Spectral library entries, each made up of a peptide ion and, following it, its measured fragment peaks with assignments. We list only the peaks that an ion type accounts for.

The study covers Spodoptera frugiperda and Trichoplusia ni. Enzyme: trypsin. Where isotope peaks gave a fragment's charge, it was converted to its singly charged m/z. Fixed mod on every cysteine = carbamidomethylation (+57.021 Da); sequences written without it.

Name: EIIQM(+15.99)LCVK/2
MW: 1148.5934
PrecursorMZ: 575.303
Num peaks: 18
129.1024 45 y1-H2O
130.0863 35 y1-NH3
133.0431 8 imm. C(cam)
147.1128 59 y1
215.1390 100 a2
225.1230 18 b2-H2O
243.1335 30 b2
246.1808 9 y2
389.1872 13 y3-NH3
406.2120 24 y3
519.2964 21 y4
602.3336 16 y5-CH4SO
666.3314 29 y5
730.3925 18 y6-CH4SO
777.3618 18 y6-NH3
794.3898 26 y6
843.4790 22 y7-CH4SO
907.4744 25 y7
Confidence in the match: confident, 99%

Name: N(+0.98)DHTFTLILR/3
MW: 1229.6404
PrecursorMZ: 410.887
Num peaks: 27
110.0715 24 imm. H
120.0809 100 imm. F
158.0924 12 y1-NH3
175.1189 70 y1
187.1439 9 TL-CO internal
199.1805 24 LI-CO internal
201.1470 3 y3++
215.1385 4 TL internal
227.1755 11 LI internal
239.1140 7 HT internal
253.0937 14 DH internal
271.1758 20 y2-NH3
288.2029 74 y2
340.1256 6 a3
354.1400 6 DHT internal
368.1199 13 b3
384.2629 3 y3-NH3
401.2870 97 y3
451.1570 15 b4-H2O
469.1664 17 b4
514.3714 39 y4
588.2416 15 a5
598.2247 9 b5-H2O
615.4172 5 y5
616.2372 8 b5
699.2731 26 b6-H2O
717.2848 7 b6
Confidence in the match: confident, 98%

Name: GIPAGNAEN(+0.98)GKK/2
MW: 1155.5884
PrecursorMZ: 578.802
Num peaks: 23
129.1023 36 y1-H2O
130.0861 14 y1-NH3
141.1024 50 PA-CO internal
143.1179 48 a2
147.1124 17 y1
169.0971 41 PA internal
171.1130 6 b2
186.1238 7 GK internal
226.1180 7 PAG internal
268.1661 4 b3
332.2289 33 y3
429.2450 4 y4-H2O
445.2198 3 y9++
447.2597 28 y4
484.7481 5 y10-H2O++
485.2429 5 y10-NH3++
576.3036 4 y5
647.3361 5 y6
800.3928 7 y8-H2O
818.3989 46 y8
871.4203 4 y9-H2O
889.4337 48 y9
986.4898 100 y10
Confidence in the match: confident, 99%

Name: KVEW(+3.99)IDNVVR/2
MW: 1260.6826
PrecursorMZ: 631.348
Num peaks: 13
158.0924 12 y1-NH3
175.1191 100 y1
211.1437 12 b2-NH3
228.1702 13 b2
357.2126 14 b3
487.2997 53 y4
602.3267 28 y5
715.4119 28 y6
888.4608 20 y7-NH3
905.4870 72 y7
1016.5185 16 y8-H2O
1034.5270 100 y8
1133.5935 61 y9
Confidence in the match: fairly confident, 90%